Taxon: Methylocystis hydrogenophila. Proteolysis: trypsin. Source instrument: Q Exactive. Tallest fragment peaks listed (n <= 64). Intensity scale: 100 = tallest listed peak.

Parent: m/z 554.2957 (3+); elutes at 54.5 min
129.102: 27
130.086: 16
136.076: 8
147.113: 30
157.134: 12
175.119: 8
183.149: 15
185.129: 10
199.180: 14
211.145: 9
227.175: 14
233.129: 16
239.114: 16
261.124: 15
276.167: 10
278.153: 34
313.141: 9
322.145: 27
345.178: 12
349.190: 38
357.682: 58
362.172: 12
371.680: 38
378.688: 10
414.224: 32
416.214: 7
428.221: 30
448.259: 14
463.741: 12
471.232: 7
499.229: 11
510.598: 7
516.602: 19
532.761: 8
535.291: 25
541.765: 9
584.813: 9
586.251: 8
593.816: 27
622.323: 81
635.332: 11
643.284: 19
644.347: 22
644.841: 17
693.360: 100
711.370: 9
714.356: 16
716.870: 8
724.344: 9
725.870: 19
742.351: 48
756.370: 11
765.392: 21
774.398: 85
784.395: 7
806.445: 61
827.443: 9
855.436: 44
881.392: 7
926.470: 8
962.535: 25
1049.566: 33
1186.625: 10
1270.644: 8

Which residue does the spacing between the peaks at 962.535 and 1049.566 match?
The observed gap, 87.031, agrees with the residue mass of serine (S), 87.032.

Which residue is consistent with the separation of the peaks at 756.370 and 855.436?
The peaks are 99.066 apart, matching valine (V) with residue mass 99.068.

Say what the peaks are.
y1 147.113, y2 278.153, y3 349.190, y4 448.259, y5 535.291, y6 622.323, y7 693.360, y8 806.445, y10 962.535, y11 1049.566, y12 1186.625, y12^2+ 593.816, y14^2+ 725.870, y15^2+ 774.398, y15^3+ 516.602, b2 211.145, b7 756.370, b7^2+ 378.688, b8 855.436, b8^2+ 428.221, y1-H2O 129.102, y1-NH3 130.086, y2-NH3 261.124, y12-H2O^2+ 584.813, y13-NH3 1270.644, y13-H2O^2+ 635.332, y14-H2O^2+ 716.870, y15-H2O^2+ 765.392, a2 183.149, a8 827.443, internal LA-CO 157.134, internal LA 185.129, internal TH 239.114, internal ASSV 345.178, internal PYT 362.172, internal PYTH 499.229, internal PYTHSG 643.284, imm. Y 136.076

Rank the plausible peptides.
IPYTHSGVLASSVAMK (0.99)